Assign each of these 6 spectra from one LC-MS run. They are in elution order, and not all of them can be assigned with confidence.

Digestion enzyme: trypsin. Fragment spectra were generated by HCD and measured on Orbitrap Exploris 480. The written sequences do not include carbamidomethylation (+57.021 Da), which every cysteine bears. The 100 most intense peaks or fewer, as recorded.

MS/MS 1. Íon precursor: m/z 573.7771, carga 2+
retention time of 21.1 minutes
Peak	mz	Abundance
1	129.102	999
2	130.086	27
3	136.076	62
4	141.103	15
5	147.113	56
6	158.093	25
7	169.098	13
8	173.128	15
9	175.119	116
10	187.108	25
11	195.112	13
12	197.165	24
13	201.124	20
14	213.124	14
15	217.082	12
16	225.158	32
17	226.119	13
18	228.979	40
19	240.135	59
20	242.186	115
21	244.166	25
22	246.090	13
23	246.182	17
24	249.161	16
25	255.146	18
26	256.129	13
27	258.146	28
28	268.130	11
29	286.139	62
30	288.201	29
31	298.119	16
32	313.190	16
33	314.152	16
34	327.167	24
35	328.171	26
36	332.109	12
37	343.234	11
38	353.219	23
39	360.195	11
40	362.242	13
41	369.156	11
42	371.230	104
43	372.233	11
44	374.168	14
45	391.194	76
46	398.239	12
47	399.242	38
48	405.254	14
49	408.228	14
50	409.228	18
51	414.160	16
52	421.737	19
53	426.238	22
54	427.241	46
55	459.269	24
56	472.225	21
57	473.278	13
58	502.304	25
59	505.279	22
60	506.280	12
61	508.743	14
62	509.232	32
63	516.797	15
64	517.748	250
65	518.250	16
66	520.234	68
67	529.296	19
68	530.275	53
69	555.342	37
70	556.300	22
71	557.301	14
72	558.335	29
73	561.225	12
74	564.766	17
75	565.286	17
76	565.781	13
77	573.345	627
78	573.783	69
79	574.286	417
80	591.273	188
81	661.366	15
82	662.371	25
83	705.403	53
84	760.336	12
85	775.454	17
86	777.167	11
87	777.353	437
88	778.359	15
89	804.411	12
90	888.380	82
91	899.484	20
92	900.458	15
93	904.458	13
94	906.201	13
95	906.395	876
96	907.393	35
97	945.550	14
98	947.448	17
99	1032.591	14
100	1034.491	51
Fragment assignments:
y1: 175.12
y4: 360.20
y5: 459.27
y6: 558.34
y7: 705.40
y8^2+: 421.74
y9: 899.48
y1-NH3: 158.09
precursor-H2O^2+: 564.77
Candidate: SCGHFVVGGAR (high, 90%)
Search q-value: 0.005

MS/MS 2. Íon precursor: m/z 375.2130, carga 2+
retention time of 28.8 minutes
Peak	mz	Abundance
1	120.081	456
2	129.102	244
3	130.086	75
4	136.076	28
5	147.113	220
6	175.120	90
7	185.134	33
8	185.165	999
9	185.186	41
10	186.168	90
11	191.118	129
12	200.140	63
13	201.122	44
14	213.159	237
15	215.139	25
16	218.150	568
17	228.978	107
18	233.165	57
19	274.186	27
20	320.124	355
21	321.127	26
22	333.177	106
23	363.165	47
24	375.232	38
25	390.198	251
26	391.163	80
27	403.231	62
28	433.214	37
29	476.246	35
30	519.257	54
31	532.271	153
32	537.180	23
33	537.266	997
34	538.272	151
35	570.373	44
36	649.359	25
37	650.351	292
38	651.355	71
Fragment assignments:
y1: 147.11
y2: 218.15
y3: 333.18
y4: 390.20
y5: 537.27
y6: 650.35
b2: 213.16
b5: 532.27
y1-H2O: 129.10
y1-NH3: 130.09
y2-H2O: 200.14
y2-NH3: 201.12
y5-H2O: 519.26
a2: 185.17
int(FGD): 320.12
int(FGDA): 391.16
imm F: 120.08
a2 iso1: 186.17
int(FGD) iso1: 321.13
y5 iso1: 538.27
y6 iso1: 651.36
Candidate: VLFGDAK (very high, 98%)
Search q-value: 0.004

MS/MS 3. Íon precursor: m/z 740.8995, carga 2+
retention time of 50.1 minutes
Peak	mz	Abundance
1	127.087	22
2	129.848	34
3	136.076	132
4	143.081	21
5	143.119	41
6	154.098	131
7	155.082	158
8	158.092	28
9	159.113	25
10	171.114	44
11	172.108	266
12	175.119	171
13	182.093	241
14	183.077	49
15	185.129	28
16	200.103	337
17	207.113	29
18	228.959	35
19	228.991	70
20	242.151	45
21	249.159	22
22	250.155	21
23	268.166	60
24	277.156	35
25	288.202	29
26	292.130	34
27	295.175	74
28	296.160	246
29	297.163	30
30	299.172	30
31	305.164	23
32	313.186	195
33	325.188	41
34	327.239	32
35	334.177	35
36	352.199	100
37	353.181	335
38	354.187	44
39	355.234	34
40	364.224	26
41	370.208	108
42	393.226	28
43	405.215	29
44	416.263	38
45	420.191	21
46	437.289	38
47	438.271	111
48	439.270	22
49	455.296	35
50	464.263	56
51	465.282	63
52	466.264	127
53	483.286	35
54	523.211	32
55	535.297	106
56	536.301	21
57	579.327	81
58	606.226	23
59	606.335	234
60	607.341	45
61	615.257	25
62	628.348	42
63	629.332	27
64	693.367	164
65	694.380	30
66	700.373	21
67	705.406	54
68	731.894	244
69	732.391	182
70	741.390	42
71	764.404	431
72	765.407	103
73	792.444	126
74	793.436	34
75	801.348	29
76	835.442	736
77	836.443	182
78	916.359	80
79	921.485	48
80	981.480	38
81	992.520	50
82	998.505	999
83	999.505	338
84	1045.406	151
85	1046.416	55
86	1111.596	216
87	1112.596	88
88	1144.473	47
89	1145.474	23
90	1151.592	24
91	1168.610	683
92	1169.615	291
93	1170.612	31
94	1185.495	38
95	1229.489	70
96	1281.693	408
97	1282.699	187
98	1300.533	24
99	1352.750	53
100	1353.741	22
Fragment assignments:
y1: 175.12
y2: 288.20
y3: 416.26
y4: 579.33
y5: 693.37
y6: 764.40
y7: 835.44
y8: 998.51
y9: 1111.60
y10: 1168.61
y11: 1281.69
b2: 200.10
b3: 313.19
b4: 370.21
y1-NH3: 158.09
y8-NH3: 981.48
y10-NH3: 1151.59
b2-H2O: 182.09
b2-NH3: 183.08
b3-H2O: 295.18
b3-NH3: 296.16
b4-H2O: 352.20
b4-NH3: 353.18
b5-H2O: 465.28
b5-NH3: 466.26
b6-H2O: 628.35
b6-NH3: 629.33
a2: 172.11
precursor-H2O^2+: 731.89
int(AA): 143.08
int(LG-CO): 143.12
int(LG): 171.11
int(AL): 185.13
int(QL): 242.15
int(LY-CO): 249.16
int(LY): 277.16
int(YQ): 292.13
int(GLY): 334.18
int(ALGL): 355.23
int(YQL): 405.22
imm Y: 136.08
b3-NH3 iso1: 297.16
b4-NH3 iso1: 354.19
precursor-H2O^2+ iso1: 732.39
y6 iso1: 765.41
y7 iso1: 836.44
y8 iso1: 999.51
y9 iso1: 1112.60
y10 iso1: 1169.62
y10 iso2: 1170.61
y11 iso1: 1282.70
Candidate: QALGLYAANYQLR (low, 50%) / QALGLYAANYQIR (low, 50%)
I/L variants: identical fragment masses.

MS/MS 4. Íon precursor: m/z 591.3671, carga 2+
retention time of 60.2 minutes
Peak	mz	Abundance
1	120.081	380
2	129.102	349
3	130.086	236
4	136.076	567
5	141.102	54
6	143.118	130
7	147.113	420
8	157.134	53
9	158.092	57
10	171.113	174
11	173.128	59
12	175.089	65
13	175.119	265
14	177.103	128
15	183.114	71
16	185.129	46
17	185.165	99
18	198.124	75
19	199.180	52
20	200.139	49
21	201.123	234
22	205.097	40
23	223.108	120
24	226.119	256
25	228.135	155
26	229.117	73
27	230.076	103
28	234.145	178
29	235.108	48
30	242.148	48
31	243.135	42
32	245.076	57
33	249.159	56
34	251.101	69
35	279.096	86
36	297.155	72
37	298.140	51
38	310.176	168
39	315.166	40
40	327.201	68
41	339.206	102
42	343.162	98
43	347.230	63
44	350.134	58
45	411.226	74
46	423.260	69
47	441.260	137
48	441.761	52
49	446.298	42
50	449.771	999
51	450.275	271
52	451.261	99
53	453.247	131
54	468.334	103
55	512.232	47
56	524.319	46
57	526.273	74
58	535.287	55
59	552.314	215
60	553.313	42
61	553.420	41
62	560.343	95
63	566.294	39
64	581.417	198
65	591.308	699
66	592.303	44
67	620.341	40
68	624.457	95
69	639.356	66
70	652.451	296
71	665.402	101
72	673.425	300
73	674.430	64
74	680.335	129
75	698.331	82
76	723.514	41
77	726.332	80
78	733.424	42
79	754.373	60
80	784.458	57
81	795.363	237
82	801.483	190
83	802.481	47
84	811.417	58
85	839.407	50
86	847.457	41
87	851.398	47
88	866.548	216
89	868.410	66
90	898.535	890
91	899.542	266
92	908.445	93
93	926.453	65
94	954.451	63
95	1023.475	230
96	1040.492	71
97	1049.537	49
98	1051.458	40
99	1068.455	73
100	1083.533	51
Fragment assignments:
y1: 147.11
y2: 234.15
y3: 347.23
y4: 446.30
y5: 560.34
y6: 673.43
y7: 801.48
y8: 898.54
y8^2+: 449.77
b2: 171.11
y1-H2O: 129.10
y1-NH3: 130.09
y7-NH3: 784.46
y8-NH3^2+: 441.26
a2: 143.12
int(LNV): 327.20
int(PQLN): 453.25
int(PQLNV): 552.31
int(PQLNVL): 665.40
y8-NH3^2+ iso1: 441.76
y8^2+ iso1: 450.28
int(PQLNV) iso1: 553.31
y6 iso1: 674.43
y7 iso1: 802.48
y8 iso1: 899.54
Candidate: LGIPQLNVLSK (very high, 99%)
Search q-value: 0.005

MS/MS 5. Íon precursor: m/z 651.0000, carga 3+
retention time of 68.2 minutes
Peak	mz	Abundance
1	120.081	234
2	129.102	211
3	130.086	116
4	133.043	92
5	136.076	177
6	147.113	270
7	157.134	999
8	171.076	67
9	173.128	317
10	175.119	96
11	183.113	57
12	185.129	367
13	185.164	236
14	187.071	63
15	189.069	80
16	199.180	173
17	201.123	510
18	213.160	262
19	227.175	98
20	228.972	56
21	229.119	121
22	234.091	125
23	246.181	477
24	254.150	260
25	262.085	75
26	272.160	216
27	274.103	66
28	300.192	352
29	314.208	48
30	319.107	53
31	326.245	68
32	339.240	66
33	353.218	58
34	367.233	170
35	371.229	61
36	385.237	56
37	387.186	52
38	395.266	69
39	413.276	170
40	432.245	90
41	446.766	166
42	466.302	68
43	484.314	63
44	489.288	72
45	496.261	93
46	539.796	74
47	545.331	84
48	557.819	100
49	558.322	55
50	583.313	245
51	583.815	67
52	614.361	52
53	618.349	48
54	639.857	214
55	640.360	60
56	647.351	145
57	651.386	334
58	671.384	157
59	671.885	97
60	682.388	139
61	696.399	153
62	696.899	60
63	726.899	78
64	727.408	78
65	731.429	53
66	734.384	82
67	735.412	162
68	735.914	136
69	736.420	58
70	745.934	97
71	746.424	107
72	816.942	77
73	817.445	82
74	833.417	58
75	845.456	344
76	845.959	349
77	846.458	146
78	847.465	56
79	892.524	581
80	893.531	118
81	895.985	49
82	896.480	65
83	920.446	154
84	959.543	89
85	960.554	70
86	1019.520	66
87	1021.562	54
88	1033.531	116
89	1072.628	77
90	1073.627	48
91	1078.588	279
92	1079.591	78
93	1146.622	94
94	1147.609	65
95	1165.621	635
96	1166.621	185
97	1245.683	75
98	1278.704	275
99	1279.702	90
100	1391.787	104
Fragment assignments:
y1: 175.12
y4: 489.29
y10^2+: 557.82
y11^2+: 614.36
y12^2+: 671.38
y13^2+: 735.41
y14^2+: 816.94
y15^2+: 845.46
y16^2+: 895.99
b2: 262.09
b3: 319.11
y13-NH3^2+: 726.90
a1: 133.04
a2: 234.09
imm Y: 136.08
y10^2+ iso1: 558.32
y12^2+ iso1: 671.89
y13^2+ iso1: 735.91
y13^2+ iso2: 736.42
y14^2+ iso1: 817.45
y15^2+ iso1: 845.96
y15^2+ iso2: 846.46
y16^2+ iso1: 896.48
Candidate: CTGYQNIVNAILDASRR (high, 90%)
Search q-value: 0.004

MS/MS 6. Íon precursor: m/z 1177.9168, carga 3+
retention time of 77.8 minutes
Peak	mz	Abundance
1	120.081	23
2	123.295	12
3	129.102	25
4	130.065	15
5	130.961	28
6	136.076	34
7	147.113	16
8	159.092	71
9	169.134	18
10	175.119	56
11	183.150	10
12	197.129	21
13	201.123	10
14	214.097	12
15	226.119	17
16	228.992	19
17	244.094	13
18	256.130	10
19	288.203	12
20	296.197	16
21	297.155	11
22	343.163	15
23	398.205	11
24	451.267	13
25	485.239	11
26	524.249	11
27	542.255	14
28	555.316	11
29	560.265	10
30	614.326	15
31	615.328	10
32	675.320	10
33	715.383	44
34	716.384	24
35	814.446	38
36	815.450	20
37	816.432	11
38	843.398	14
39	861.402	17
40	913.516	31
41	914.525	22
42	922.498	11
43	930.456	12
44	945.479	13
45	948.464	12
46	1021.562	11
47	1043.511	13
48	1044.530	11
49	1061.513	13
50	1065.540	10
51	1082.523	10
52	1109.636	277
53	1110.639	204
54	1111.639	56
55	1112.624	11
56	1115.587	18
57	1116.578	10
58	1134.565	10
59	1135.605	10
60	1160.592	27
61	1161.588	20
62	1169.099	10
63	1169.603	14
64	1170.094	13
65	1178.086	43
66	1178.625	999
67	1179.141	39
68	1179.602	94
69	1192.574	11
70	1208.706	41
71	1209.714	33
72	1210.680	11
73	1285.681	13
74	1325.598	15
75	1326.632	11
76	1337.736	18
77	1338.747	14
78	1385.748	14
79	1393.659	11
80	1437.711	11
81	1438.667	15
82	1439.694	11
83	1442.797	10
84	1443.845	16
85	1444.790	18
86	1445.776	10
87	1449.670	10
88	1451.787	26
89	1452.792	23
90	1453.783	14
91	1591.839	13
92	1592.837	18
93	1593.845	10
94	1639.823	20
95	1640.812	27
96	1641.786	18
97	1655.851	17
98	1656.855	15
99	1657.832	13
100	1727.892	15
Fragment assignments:
y1: 175.12
y2: 288.20
y3: 451.27
y4: 614.33
y5: 715.38
y6: 814.45
y7: 913.52
y9: 1109.64
y9^2+: 555.32
y10: 1208.71
y11: 1337.74
y12: 1451.79
y14: 1655.85
b7: 560.27
b10: 861.40
b12: 1061.51
b13: 1192.57
b16: 1449.67
y14-CH4SO: 1591.84
y16-NH3^2+: 948.46
b3-H2O: 226.12
b4-H2O: 297.16
b5-H2O: 398.21
b6-H2O: 485.24
b7-H2O: 542.26
b10-H2O: 843.40
b12-H2O: 1043.51
int(VP-CO): 169.13
int(VP): 197.13
int(SL): 201.12
int(NE): 244.09
int(VPV): 296.20
int(NEV): 343.16
imm F: 120.08
imm Y: 136.08
imm W: 159.09
y4 iso1: 615.33
y5 iso1: 716.38
y6 iso1: 815.45
y7 iso1: 914.53
y9 iso1: 1110.64
y9 iso2: 1111.64
y10 iso1: 1209.71
y11 iso1: 1338.75
y12 iso1: 1452.79
y12 iso2: 1453.78
y14-CH4SO iso1: 1592.84
y14-CH4SO iso2: 1593.85
y14 iso1: 1656.86
Candidate: AATATSGPGFSLMAEGIGWAGM[+15.9949]NEVPVVVTYYIR (very high, 99%)
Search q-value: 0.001